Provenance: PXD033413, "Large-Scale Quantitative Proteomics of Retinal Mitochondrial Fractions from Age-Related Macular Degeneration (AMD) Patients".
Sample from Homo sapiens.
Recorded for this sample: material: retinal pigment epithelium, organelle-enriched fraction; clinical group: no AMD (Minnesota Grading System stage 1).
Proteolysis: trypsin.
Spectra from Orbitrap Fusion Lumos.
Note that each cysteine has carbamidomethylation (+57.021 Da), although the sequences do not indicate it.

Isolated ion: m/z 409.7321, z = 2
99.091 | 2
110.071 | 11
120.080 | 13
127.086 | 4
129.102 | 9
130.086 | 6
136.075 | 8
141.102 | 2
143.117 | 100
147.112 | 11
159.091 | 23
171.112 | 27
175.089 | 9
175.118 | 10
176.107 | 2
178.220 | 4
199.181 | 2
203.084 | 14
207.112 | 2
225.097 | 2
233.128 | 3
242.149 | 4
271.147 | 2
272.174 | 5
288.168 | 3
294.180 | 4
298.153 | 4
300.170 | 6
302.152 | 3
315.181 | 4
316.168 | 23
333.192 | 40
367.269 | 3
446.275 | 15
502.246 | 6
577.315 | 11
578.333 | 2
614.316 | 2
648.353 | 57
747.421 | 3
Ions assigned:
147.112 → y1 +K
333.192 → y2 +W
446.275 → y3 +L
577.315 → y4 +M
648.353 → y5 +A
747.421 → y6 +V
171.112 → b2 +AV
242.149 → b3 +A
129.102 → y1-H2O
130.086 → y1-NH3
315.181 → y2-H2O
316.168 → y2-NH3
143.117 → a2
175.089 → AM-CO internal
203.084 → AM internal
272.174 → LW-CO internal
300.170 → LW internal
302.152 → VAM internal
502.246 → AMLW internal
159.091 → imm. W
Best hit: AVAMLWK
Confidence: 99%
Modifications: none
Monoisotopic mass: 817.4520 Da
Explained intensity: 81%
Bonds covered: 6 of 6
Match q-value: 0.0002
Source protein: Succinate dehydrogenase [ubiquinone] cytochrome b small subunit, mitochondrial (SDHD, O14521)
Organism: Homo sapiens
Residues the ladder does not order: none